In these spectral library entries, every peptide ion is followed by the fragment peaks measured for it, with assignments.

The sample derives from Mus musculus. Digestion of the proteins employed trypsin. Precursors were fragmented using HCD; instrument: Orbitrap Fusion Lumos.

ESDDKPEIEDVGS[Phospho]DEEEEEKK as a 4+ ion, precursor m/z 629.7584
[1161.488,47] = y10-H3PO4
[1143.485,7]
[1140.470,14] = b10-H2O
[1044.462,9]
[1035.447,6] = y8
[1031.485,10]
[928.491,57]
[927.488,16]
[922.408,10] = y16-H3PO4++
[920.422,14] = y7
[902.415,9] = y7-H2O
[896.402,24] = b8-H2O
[879.424,11]
[878.385,7]
[871.469,14]
[870.464,6]
[868.402,7]
[836.423,6]
[831.379,6]
[801.383,6]
[791.376,16] = y6
[783.315,63] = b7-H2O
[765.308,12]
[752.818,11] = y13-H3PO4++
[743.812,32]
[742.426,31]
[741.426,19]
[737.289,6] = y12++
[712.354,6]
[688.297,26] = y12-H3PO4++
[679.780,7] = y11++
[671.391,20]
[670.387,13]
[662.333,13] = y5
[585.248,7]
[584.255,7] = int PEIED
[581.249,100] = y10-H3PO4++
[580.788,10]
[580.299,9]
[572.241,10]
[571.318,34]
[557.220,9] = b5-H2O
[552.739,13] = y9-H3PO4++
[539.210,9]
[533.290,10] = y4
[404.248,7] = y3
[385.255,10]
[341.144,6]
[275.206,16] = y2
[272.170,17]
[245.075,13] = int ED
[242.076,7]
[240.133,7]
[227.101,12] = int PE
[227.065,9] = int ED-H2O
[226.154,8] = int KP
[226.117,9]
[201.097,8]
[200.138,9]
[199.070,9] = b2-H2O
[198.086,7]
[187.106,25]
[175.117,11]
[171.075,12]
Confidence: 99%

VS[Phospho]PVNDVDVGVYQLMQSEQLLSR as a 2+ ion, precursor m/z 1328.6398
[1966.008,17]
[1865.957,31] = y16
[1751.898,34] = y15 isotope
[1750.898,28] = y15
[1652.851,100] = y14 isotope
[1651.844,85] = y14
[1595.797,19]
[1566.311,14]
[1497.733,21]
[1496.755,80] = y12 isotope
[1495.756,59] = y12
[1332.695,37] = y11
[1205.635,24] = y10 isotope
[1204.626,23] = y10
[1092.577,17]
[1091.546,47] = y9
[990.537,21]
[964.475,25] = b10-H3PO4
[960.504,39] = y8
[943.494,16] = y8-NH3
[907.446,35] = b9-H3PO4
[905.499,16]
[832.453,46] = y7
[822.448,16]
[813.389,13]
[808.376,29] = b8-H3PO4
[802.927,24]
[802.426,22]
[797.436,14]
[796.413,17]
[745.449,13]
[737.302,28]
[693.352,34] = b7-H3PO4
[641.287,14]
[616.373,19] = y5
[594.291,36] = b6-H3PO4
[577.262,30]
[540.028,13]
[523.215,48]
[488.309,16]
[479.261,16] = b5-H3PO4
[458.278,14]
[452.204,16]
[444.174,17] = int NDVD
[426.199,18] = int PVND
[391.238,16]
[389.217,15]
[375.236,20] = y3
[366.231,14]
[365.220,24] = b4-H3PO4
[340.694,14]
[337.223,15]
[292.166,18]
[266.151,20] = b3-H3PO4
[264.168,12]
[262.150,27] = y2
[204.086,17]
[197.128,17] = int PV
[195.112,17]
[195.076,21]
[178.228,25]
[175.119,19] = y1
[169.097,19] = b2-H3PO4
[167.081,19]
Confidence: 99%